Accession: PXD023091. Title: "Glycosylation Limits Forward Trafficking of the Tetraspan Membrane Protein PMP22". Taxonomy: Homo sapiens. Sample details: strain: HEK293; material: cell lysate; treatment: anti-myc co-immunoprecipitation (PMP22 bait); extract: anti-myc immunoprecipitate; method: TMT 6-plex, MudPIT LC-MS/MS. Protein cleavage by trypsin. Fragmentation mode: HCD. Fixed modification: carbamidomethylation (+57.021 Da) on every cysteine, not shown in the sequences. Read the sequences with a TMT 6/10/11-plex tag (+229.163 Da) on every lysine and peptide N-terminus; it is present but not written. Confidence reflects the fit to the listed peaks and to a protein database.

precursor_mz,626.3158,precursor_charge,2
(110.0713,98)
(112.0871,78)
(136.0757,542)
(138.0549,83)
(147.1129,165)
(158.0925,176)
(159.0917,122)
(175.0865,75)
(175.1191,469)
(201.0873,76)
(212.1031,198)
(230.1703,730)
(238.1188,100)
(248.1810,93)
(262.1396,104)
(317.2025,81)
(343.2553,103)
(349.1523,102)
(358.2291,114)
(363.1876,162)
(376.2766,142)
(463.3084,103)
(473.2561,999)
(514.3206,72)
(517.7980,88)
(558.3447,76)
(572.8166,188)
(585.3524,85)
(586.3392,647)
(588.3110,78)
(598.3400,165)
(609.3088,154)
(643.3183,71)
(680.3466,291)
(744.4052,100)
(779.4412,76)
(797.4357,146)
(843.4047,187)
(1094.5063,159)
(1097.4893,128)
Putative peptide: SYEAYYAR
Assignment confidence: 99%
Molecular formula: C55[13C]4H83N12[15N]O17; Precursor mass error: +2.9 ppm; Intensity explained: 36%; Bond coverage: 5 of 7; Species: Homo sapiens; Measured neutral mass: 1250.617 Da
Identified fragments:
immonium R-NH3	112.09
immonium Y	136.08
y1-NH3+	158.09
y1+	175.12
tag ion	230.17
b1+	317.20
b3+	609.31
y5+	643.32
b4+	680.35
b5+	843.40